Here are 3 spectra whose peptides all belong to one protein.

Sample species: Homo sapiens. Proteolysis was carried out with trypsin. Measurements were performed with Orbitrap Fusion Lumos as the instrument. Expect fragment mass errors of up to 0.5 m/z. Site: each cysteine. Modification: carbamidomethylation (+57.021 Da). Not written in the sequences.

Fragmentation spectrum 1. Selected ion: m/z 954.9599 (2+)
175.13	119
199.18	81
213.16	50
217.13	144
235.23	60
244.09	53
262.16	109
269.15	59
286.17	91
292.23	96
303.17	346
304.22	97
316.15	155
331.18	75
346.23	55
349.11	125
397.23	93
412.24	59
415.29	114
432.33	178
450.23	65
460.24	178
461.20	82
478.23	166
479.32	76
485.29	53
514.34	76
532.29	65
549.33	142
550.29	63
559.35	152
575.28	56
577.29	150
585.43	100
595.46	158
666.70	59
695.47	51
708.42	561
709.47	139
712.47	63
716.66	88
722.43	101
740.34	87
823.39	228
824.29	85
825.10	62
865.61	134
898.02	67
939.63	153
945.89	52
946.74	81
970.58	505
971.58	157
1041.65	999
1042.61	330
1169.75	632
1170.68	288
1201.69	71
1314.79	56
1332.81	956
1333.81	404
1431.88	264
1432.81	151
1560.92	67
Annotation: 175.13 [y1] | 303.17 [y2] | 432.33 [y3] | 595.46 [y4] | 708.42 [y5] | 823.39 [y6] | 970.58 [y7] | 1041.65 [y8] | 1169.75 [y9] | 585.43 [y9²⁺] | 1332.81 [y10] | 1431.88 [y11] | 716.66 [y11²⁺] | 1560.92 [y12] | 898.02 [y14²⁺] | 262.16 [b3] | 349.11 [b4] | 478.23 [b5] | 577.29 [b6] | 740.34 [b7] | 939.63 [b9] | 1201.69 [b11] | 286.17 [y2-NH3] | 415.29 [y3-NH3] | 244.09 [b3-H2O] | 331.18 [b4-H2O] | 460.24 [b5-H2O] | 559.35 [b6-H2O] | 722.43 [b7-H2O] | 450.23 [a5] | 549.33 [a6] | 712.47 [a7] | 709.47 [y5 13C] | 824.29 [y6 13C] | 971.58 [y7 13C] | 1042.61 [y8 13C] | 1170.68 [y9 13C] | 1333.81 [y10 13C] | 1432.81 [y11 13C]
Peptide: GGFSEVYKAFDLYEQR 99%

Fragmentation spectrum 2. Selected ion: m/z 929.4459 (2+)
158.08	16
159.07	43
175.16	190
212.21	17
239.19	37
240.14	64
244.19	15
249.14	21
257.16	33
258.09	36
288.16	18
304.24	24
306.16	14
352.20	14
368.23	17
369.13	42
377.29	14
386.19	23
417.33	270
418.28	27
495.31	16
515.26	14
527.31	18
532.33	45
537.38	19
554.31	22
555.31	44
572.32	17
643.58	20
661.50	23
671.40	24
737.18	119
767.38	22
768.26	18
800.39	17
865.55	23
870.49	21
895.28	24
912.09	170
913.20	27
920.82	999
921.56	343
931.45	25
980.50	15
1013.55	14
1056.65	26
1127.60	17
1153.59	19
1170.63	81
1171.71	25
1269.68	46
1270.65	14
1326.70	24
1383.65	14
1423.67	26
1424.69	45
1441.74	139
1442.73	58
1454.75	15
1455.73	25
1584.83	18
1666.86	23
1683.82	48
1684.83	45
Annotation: 175.16 [y1] | 304.24 [y2] | 417.33 [y3] | 532.33 [y4] | 661.50 [y5] | 737.18 [y11²⁺] | 865.55 [y13²⁺] | 257.16 [b2] | 386.19 [b3] | 572.32 [b4] | 671.40 [b5] | 1326.70 [b10] | 1441.74 [b11] | 1683.82 [b13] | 1056.65 [y8-NH3] | 1170.63 [y9-NH3] | 1269.68 [y10-NH3] | 1454.75 [y11-H2O] | 1455.73 [y11-NH3] | 239.19 [b2-H2O] | 240.14 [b2-NH3] | 368.23 [b3-H2O] | 369.13 [b3-NH3] | 554.31 [b4-H2O] | 555.31 [b4-NH3] | 767.38 [b6-H2O] | 1423.67 [b11-H2O] | 1424.69 [b11-NH3] | 1666.86 [b13-NH3] | 920.82 [parent-H2O²⁺] | 159.07 [Imm-W] | 418.28 [y3 13C] | 1171.71 [y9-NH3 13C] | 1270.65 [y10-NH3 13C] | 1442.73 [b11 13C] | 1684.83 [b13 13C]
Peptide: QQEWVNQQREDIER 99%

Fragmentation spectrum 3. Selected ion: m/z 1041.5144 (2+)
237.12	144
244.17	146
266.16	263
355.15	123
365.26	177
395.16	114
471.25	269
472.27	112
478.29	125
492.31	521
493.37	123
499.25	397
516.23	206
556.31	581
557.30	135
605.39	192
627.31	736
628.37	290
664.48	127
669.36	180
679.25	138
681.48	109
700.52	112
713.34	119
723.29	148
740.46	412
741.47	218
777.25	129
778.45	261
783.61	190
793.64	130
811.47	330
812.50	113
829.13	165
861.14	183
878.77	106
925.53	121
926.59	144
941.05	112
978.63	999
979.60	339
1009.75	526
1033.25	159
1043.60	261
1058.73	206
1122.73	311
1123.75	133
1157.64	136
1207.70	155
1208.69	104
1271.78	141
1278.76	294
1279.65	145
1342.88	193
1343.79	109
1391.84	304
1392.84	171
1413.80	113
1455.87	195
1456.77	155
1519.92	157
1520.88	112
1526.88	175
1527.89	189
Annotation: 556.31 [y4] | 669.36 [y5] | 1157.64 [y9] | 1271.78 [y10] | 1455.87 [y12] | 861.14 [y14²⁺] | 499.25 [b4] | 627.31 [b5] | 740.46 [b6] | 811.47 [b7] | 925.53 [b8] | 1413.80 [b12] | 1526.88 [b13] | 471.25 [a4] | 783.61 [y13-H2O²⁺ or a7] | 557.30 [y4 13C] | 628.37 [b5 13C] | 741.47 [b6 13C] | 812.50 [b7 13C] | 1456.77 [y12 13C] | 1527.89 [b13 13C]
Peptide: FDVHQLANDPYLLPHM(+15.99)R 98%

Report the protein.
Serine/threonine-protein kinase tousled-like 1 (TLK1, Q9UKI8).

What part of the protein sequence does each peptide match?
QQEWVNQQREDIER (328-341), GGFSEVYKAFDLYEQR (465-480), FDVHQLANDPYLLPHMR (723-739).

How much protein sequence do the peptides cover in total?
Coverage = 47/766 residues = 6%.